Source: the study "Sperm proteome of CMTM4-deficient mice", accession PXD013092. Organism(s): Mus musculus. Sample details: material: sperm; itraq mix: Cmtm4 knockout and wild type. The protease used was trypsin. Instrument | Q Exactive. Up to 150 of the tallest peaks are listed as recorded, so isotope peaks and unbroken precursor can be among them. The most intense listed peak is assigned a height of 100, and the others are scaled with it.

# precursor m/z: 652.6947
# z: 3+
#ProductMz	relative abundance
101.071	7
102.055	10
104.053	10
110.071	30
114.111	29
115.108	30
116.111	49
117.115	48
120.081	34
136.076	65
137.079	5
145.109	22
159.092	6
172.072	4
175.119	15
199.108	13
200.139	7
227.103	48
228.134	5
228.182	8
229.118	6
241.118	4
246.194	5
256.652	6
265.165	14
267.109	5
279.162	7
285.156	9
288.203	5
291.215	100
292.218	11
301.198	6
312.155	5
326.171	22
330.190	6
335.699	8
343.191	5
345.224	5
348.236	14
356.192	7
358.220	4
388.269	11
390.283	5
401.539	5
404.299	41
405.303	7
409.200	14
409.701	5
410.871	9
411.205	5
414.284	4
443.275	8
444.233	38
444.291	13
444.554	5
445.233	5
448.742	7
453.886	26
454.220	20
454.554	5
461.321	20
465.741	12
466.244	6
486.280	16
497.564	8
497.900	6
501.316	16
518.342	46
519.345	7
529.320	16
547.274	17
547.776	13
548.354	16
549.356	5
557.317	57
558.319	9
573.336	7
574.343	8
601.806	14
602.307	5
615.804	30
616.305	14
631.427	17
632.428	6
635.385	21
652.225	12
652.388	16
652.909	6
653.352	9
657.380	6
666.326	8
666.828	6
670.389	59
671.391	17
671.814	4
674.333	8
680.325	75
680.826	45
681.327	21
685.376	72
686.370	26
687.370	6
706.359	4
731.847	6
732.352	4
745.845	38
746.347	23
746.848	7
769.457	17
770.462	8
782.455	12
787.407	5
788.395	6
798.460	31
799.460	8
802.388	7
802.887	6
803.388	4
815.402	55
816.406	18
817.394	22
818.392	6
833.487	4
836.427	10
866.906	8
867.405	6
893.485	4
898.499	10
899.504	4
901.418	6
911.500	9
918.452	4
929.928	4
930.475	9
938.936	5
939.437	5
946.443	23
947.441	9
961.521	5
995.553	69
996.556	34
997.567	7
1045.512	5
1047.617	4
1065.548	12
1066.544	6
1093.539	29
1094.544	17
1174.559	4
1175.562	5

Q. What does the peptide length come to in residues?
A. 16 amino acid residues.

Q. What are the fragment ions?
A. y1 at 175.119, y3 at 345.224, y4 at 444.291, y5 at 573.336, y6 at 670.389, y6++ at 335.699, y7 at 769.457, y8 at 898.499, y9 at 995.553, b2 at 330.190, b3 at 444.233, b4 at 557.317, b5 at 685.376, b6 at 798.460, b7 at 961.521, a4 at 529.320, a5 at 657.380, a6 at 770.462, PEV internal at 326.171, QNI internal at 356.192, imm(Q) at 101.071, imm(E) at 102.055, imm(Y) at 136.076, intact tag at 145.109, reporter ion at 114.111, reporter ion at 115.108, reporter ion at 116.111, reporter ion at 117.115, imm(Y) M+1 at 137.079, b3 M+1 at 445.233, b4 M+1 at 558.319, y6 M+1 at 671.391, b6 M+1 at 799.460, y8 M+1 at 899.504, y9 M+1 at 996.556, y9 M+2 at 997.567

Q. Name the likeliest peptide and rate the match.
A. {"[iTRAQ4plex]-GQNIQLYPEVPEVLGR": "firm, 99%"}

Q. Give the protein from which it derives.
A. Magnesium-dependent phosphatase 1 (Mdp1, Q9D967), residues 42 to 57.

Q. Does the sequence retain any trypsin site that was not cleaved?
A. Missed cleavages: none.